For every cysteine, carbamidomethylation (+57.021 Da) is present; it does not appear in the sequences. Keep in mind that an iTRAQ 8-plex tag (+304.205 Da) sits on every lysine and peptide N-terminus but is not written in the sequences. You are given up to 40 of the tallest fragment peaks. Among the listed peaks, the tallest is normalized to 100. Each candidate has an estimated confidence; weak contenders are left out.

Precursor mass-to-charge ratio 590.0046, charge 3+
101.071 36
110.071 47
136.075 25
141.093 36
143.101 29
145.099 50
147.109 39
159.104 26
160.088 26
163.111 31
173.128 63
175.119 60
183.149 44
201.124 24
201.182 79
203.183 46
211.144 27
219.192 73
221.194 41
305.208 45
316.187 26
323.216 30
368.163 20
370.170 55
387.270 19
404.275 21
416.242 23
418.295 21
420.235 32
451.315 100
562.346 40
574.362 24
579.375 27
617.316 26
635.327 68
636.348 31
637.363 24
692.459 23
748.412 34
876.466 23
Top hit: DNTLQAELQK
Confidence: near certain
Other candidates: none found
PTMs: only the fixed ones | Elemental formula: C62[13C]14H130N20[15N]2O25 | Precursor mass error: -3.9 ppm | From protein: Putative alpha-actinin, sarcomeric isoform X2 (C7M84_004825, A0A423TJG5)
Explained peaks:
101.071 36 imm. Q
110.071 47 ?
136.075 25 ?
141.093 36 ?
143.101 29 ?
145.099 50 ?
147.109 39 ?
159.104 26 ?
160.088 26 ?
163.111 31 ?
173.128 63 ?
175.119 60 ?
183.149 44 ?
201.124 24 ?
201.182 79 ?
203.183 46 ?
211.144 27 ?
219.192 73 ?
221.194 41 ?
305.208 45 ?
316.187 26 ?
323.216 30 ?
368.163 20 ?
370.170 55 ?
387.270 19 ?
404.275 21 ?
416.242 23 ?
418.295 21 ?
420.235 32 b1
451.315 100 y1
562.346 40 y2-NH3
574.362 24 ?
579.375 27 y2
617.316 26 b3-H2O
635.327 68 b3
636.348 31 ?
637.363 24 ?
692.459 23 y3
748.412 34 b4
876.466 23 b5

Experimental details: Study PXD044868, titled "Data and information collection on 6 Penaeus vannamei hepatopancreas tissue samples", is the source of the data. The sample originates from Penaeus vannamei. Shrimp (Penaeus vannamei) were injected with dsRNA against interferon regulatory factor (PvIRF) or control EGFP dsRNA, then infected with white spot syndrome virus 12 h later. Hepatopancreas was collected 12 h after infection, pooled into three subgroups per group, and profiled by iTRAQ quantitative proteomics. Conditions of this sample: material: hepatopancreas; treatment: white spot syndrome virus infection; time: 12 h post infection. Protease used: trypsin. The peptides were measured on Q Exactive HF.